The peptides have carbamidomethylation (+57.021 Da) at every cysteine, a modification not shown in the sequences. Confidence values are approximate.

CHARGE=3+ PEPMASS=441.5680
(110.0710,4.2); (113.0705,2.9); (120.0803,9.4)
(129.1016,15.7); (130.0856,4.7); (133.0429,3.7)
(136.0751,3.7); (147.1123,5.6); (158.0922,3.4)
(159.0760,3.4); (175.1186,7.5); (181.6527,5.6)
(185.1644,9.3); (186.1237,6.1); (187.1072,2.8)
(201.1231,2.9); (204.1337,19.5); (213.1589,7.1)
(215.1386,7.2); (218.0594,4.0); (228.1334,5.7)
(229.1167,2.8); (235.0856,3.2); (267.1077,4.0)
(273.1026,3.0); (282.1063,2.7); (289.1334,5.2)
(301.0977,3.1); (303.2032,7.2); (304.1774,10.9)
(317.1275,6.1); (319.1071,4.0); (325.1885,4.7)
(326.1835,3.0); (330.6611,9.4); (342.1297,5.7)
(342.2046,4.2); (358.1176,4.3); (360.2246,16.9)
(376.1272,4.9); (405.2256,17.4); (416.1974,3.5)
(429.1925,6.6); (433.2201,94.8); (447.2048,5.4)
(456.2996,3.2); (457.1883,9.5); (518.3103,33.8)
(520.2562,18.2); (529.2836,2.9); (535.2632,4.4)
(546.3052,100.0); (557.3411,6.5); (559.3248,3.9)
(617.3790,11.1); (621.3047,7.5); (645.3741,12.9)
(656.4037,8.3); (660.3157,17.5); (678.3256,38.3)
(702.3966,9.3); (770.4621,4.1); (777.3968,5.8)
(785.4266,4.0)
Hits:
1. RFELVGTCGVGK, 99%
Formula: C57H95N17O17S | Theoretical neutral mass: 1321.6813 Da | Precursor error: +0.7 ppm | Species: Mycobacterium tuberculosis
Ion assignments: 546.3052: b4 | 433.2201: b3 | 678.3256: y7 | 518.3103: a4 | 204.1337: y2 | 520.2562: y5 | 660.3157: y7-H2O | 405.2256: a3 | 360.2246: y4 | 129.1016: y1-H2O | 645.3741: b5 | 617.3790: a5 | 304.1774: b2 | 120.0803: imm(F) | 330.6611: y7-H2O(2+) | 702.3966: b6 | 185.1644: internal LV-CO | 621.3047: y6 | 303.2032: y3 | 213.1589: internal LV | 317.1275: internal CGV | 186.1237: y2-H2O | 777.3968: y8 | 147.1123: y1 | 376.1272: internal GTCG | 130.0856: y1-NH3 | 342.2046: internal ELV | 218.0594: internal CG | 785.4266: b7-H2O | 319.1071: internal GTC | 133.0429: imm(C(cam)) | 416.1974: b3-NH3 | 159.0760: internal GT | 301.0977: internal GTC-H2O | 529.2836: b4-NH3 | 187.1072: y2-NH3

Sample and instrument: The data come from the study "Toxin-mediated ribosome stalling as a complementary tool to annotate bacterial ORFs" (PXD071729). Sample from Mycobacterium tuberculosis H37Rv. Digestion of the proteins employed trypsin. Run on Orbitrap Eclipse.